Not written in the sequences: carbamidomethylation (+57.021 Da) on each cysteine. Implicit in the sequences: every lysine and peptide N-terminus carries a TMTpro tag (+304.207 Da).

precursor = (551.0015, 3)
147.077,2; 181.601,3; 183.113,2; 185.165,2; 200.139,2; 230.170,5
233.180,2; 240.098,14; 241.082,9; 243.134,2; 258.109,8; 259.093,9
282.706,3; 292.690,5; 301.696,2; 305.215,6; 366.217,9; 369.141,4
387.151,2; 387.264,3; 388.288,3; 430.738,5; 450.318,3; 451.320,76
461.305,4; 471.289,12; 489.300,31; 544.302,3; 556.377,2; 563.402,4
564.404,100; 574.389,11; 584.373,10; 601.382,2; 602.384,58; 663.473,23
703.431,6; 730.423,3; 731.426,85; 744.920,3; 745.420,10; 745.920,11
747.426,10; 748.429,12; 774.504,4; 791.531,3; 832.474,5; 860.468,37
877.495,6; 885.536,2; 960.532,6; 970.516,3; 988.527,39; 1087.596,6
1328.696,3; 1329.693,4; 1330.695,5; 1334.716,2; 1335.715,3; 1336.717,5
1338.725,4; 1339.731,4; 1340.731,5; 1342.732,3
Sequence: PSLEEQVIK
Est. probability: 0.99
Modified residues: only the fixed ones | Monoisotopic mass: 1649.9849 Da | Error: -1.4 ppm | Cleavages seen: 7 of 8 | From protein: Kinectin (Ktn1, Q61595) | Protein positions: 123-131 | Precursor neutral mass: 1649.983 Da
Interpreted peaks: 240.098 is EQ-H2O internal; 241.082 is EE-H2O internal; 243.134 is LE internal; 258.109 is EQ internal; 259.093 is EE internal; 282.706 is y2^2; 305.215 is cleaved tag; 369.141 is EEQ-H2O internal; 387.151 is EEQ internal; 451.320 is y1; 461.305 is a2; 471.289 is b2-H2O; 489.300 is b2; 564.404 is y2; 574.389 is a3; 584.373 is b3-H2O; 602.384 is b3; 663.473 is y3; 703.431 is a4; 731.426 is b4; 774.504 is y4-NH3; 791.531 is y4; 832.474 is a5; 860.468 is b5; 960.532 is a6; 970.516 is b6-H2O; 988.527 is b6; 1087.596 is b7

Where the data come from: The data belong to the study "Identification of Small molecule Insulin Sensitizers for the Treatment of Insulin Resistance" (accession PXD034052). Source organism: Mus musculus. Conditions of this sample: multiplex: pooled TMTpro-16plex channels of mixed experimental conditions. Digested with trypsin. Instrument: Orbitrap Eclipse, HCD.